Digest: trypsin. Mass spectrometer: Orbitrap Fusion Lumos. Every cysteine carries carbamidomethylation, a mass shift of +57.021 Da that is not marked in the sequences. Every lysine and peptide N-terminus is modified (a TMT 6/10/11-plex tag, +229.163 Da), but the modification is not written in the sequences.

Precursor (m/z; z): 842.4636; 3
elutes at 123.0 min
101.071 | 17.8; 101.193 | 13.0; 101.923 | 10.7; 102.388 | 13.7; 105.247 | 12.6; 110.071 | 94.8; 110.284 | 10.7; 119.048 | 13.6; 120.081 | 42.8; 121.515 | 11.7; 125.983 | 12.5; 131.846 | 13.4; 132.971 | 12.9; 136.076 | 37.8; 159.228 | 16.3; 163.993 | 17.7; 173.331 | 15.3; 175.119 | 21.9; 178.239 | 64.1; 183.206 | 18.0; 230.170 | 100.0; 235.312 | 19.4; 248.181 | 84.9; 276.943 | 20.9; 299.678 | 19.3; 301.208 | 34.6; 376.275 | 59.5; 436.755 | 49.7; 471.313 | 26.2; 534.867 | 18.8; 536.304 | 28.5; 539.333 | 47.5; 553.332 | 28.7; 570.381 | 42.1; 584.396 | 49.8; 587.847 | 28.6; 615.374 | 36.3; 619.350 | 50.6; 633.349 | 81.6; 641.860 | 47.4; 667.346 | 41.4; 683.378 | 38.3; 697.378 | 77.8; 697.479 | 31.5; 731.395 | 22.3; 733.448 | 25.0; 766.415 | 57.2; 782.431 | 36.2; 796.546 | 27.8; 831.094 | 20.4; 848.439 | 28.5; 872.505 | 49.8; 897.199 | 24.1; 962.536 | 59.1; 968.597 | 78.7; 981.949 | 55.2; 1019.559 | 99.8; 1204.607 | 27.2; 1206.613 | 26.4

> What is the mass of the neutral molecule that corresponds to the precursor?
Neutral mass: 2524.369 Da; formula: (m/z − 1.00728) × 3.

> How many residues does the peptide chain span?
18 amino acid residues.

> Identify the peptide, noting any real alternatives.
#1 QLILVGDHCQLGPVVMCK | 0.99

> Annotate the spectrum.
cleaved tag = 230.17 | y7 = 1019.56 | H immonium = 110.07 | b9^2+ = 633.35 | b7 = 968.60 | b10^2+ = 697.38 | y1 = 376.28 | y6 = 962.54 | y4 = 766.42 | b3 = 584.40 | y3 = 667.35 | b12^2+ = 782.43 | b4 = 697.48 | b8^2+ = 553.33 | y2 = 536.30 | b5 = 796.55 | b2 = 471.31 | Q immonium = 101.07

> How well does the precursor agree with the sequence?
The calculated value is m/z 842.4651, and the resulting error is -1.7 ppm.